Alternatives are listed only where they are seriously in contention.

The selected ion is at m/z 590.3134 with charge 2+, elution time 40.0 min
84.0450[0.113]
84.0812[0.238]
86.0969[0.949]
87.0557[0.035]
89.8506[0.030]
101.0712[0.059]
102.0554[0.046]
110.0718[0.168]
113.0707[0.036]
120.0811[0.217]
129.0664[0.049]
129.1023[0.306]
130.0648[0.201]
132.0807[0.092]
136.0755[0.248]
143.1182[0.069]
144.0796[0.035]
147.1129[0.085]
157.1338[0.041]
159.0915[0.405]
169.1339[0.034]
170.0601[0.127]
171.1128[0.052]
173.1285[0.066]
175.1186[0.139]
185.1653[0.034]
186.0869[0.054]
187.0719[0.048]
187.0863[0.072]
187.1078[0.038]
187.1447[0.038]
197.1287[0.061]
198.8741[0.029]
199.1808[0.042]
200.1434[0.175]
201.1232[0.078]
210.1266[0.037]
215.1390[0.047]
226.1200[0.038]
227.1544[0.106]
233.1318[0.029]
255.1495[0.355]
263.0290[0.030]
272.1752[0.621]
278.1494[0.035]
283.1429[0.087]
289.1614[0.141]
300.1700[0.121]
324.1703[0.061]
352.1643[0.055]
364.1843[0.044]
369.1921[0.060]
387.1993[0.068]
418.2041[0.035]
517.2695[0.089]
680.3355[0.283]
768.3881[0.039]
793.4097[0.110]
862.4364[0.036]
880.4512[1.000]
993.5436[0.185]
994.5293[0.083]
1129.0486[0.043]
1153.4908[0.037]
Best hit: WLSLYVENR (secure, 99%)
Modifications: none
Chemical formula: C55H82N14O15
Share of listed intensity explained: 57%
Protein match: Acetolactate synthase small subunit (ilvN, B0M9N9)
Location: 5-13
Species: Anaerostipes caccae
Observed mass: 1178.612 Da
Order taken from the database: none
Peaks accounted for: 84.0450 = E-H2O immonium, 86.0969 = L/I immonium, 87.0557 = N immonium, 102.0554 = E immonium, 136.0755 = Y immonium, 159.0915 = W immonium, 173.1285 = internal LS-CO, 175.1186 = y1, 201.1232 = internal LS, 272.1752 = a2, 289.1614 = y2, 300.1700 = b2, 364.1843 = internal SLY, 369.1921 = b3-H2O, 387.1993 = b3, 418.2041 = y3, 517.2695 = y4, 680.3355 = y5, 862.4364 = y7-H2O, 880.4512 = y7, 993.5436 = y8

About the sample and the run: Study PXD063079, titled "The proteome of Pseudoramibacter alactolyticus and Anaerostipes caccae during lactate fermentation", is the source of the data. Organisms in this study: Anaerostipes caccae and Pseudoramibacter alactolyticus. Sample details: material: cells; time: mid-exponential phase. Protease used: trypsin. The instrument was Q Exactive, and the fragmentation method was HCD.